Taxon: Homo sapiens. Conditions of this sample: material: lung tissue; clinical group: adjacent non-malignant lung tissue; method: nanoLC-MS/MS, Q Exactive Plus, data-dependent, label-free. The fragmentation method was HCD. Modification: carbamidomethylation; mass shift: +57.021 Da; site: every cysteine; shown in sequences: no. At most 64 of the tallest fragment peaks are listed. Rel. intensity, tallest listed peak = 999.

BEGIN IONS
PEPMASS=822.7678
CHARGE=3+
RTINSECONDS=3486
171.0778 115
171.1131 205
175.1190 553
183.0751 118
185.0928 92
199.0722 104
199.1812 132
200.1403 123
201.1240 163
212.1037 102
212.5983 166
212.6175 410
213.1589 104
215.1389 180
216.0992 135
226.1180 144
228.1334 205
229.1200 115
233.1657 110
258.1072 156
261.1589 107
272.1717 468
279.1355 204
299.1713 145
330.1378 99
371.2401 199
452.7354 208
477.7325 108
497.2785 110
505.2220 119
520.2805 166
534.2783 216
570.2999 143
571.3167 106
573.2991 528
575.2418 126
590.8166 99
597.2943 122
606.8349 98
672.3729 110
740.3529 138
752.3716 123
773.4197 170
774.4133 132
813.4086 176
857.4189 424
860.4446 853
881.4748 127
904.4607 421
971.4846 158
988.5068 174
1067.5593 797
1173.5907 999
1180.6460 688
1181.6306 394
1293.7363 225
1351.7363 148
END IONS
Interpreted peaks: {"y_1": 175.1190, "y_2": 272.1717, "y_3": 371.2401, "y_5": 573.2991, "y_6": 672.3729, "y_7": 773.4197, "y_8": 860.4446, "y_9": 988.5068, "y_11": 1173.5907, "b_3": 299.1713, "b_8": 857.4189, "b_9(2+)": 477.7325, "b_10": 1067.5593, "b_10(2+)": 534.2783, "b_11": 1180.6460, "b_11(2+)": 590.8166, "b_12": 1293.7363, "y_9-NH3": 971.4846, "b_7-H2O": 752.3716, "internal-IG": 171.1131, "internal-SP": 185.0928, "internal-LN-CO": 200.1403, "internal-TV": 201.1240, "internal-QS": 216.0992, "internal-LN": 228.1334}
Proposed peptides:
1. ALNGREESPLLIGQQSTVSDVPR - firm
Modifications: none; Formula: C104H176N32O37; Calculated mass: 2465.2874 Da; Cleavages seen: 14 of 22; Protein match: Fibronectin (FN1, P02751); Residues the ladder does not order: A1-N3, G4-S8, G13-Q14, S19-D20